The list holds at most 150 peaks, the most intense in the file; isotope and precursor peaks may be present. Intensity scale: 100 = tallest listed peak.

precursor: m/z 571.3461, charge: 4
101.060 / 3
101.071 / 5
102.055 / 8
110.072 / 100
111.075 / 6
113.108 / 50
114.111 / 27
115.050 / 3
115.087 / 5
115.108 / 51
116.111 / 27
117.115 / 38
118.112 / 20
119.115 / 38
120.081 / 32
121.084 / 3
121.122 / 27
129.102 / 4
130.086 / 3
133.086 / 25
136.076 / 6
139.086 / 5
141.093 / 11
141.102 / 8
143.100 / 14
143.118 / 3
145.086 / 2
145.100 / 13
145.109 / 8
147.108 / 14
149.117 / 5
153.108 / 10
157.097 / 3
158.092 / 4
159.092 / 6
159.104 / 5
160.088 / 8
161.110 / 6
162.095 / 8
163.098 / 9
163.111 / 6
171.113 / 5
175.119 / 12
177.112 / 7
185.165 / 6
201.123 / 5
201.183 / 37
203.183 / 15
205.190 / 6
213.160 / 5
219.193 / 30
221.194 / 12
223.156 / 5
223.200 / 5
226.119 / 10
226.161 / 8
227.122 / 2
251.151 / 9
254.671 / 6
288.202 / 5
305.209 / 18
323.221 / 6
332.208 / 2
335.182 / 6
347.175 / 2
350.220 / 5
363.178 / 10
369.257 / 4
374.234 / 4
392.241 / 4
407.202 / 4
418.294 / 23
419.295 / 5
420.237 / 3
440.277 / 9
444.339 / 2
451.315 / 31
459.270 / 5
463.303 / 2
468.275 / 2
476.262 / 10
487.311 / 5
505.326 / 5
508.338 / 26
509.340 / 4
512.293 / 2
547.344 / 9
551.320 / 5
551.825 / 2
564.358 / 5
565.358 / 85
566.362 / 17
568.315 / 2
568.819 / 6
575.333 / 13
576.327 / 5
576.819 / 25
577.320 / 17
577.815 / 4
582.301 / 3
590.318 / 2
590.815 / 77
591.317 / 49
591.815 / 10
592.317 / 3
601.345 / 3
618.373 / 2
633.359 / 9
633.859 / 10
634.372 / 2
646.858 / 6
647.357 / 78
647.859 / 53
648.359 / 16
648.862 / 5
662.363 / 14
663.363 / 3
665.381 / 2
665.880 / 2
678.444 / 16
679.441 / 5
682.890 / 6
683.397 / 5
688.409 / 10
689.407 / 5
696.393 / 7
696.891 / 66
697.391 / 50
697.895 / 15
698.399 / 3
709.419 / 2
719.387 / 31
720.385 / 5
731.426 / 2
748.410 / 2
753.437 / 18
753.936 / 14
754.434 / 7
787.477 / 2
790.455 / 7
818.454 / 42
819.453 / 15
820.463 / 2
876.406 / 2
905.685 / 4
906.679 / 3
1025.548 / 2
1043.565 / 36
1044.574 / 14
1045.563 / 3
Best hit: (itraq8)-IEDGVPQHLVLVLGGK(itraq8) (prob. 99%)
PTMs: an iTRAQ 8-plex tag on the N-terminus and an iTRAQ 8-plex tag on K16 | Formula: C90[13C]14H176N26[15N]2O28 | Calculated monoisotopic mass: 2281.3619 Da | Intensity explained: 70% | Backbone bonds with an ion: 14 of 15 | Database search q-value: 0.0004 | Neutral mass: 2281.355 Da
Annotation: {"451.315": "y1 +K(itraq8)", "226.161": "y1++", "508.338": "y2 +G", "254.671": "y2++", "565.358": "y3 +G", "678.444": "y4 +L", "418.294": "b1 +(itraq8)-I", "547.344": "b2 +E", "662.363": "b3 +D", "719.387": "b4 +G", "818.454": "b5 +V", "1043.565": "b7 +PQ", "590.815": "b8++ +H", "647.357": "b9++ +L", "696.891": "b10++ +V", "753.437": "b11++ +L", "1025.548": "b7-H2O", "582.301": "b8-NH3++", "634.372": "a3", "790.455": "a5", "115.050": "int. GG", "129.102": "int. GV-CO", "143.118": "int. LG-CO", "157.097": "int. GV", "171.113": "int. LG", "185.165": "int. LV-CO", "213.160": "int. LV", "223.156": "int. HL-CO", "226.119": "int. PQ", "251.151": "int. HL", "350.220": "int. HLV", "363.178": "int. PQH", "463.303": "int. HLVL", "476.262": "int. PQHL", "688.409": "int. PQHLVL", "101.071": "immonium Q", "102.055": "immonium E", "110.072": "immonium H", "305.209": "intact tag", "113.108": "tag reporter", "114.111": "tag reporter", "115.108": "tag reporter", "116.111": "tag reporter", "117.115": "tag reporter", "118.112": "tag reporter", "119.115": "tag reporter", "121.122": "tag reporter", "111.075": "immonium H M+1", "227.122": "int. PQ M+1", "419.295": "b1 M+1", "509.340": "y2 M+1", "566.362": "y3 M+1", "591.317": "b8++ M+1", "591.815": "b8++ M+2", "592.317": "b8++ M+3", "647.859": "b9++ M+1", "648.359": "b9++ M+2", "648.862": "b9++ M+3", "663.363": "b3 M+1", "679.441": "y4 M+1", "689.407": "int. PQHLVL M+1", "697.391": "b10++ M+1", "697.895": "b10++ M+2", "698.399": "b10++ M+3", "720.385": "b4 M+1", "753.936": "b11++ M+1", "754.434": "b11++ M+2", "819.453": "b5 M+1", "820.463": "b5 M+2", "1044.574": "b7 M+1"}

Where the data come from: The sample analysed here came from Homo sapiens. Cleavage enzyme: trypsin. Tandem mass spectra were obtained on Q Exactive.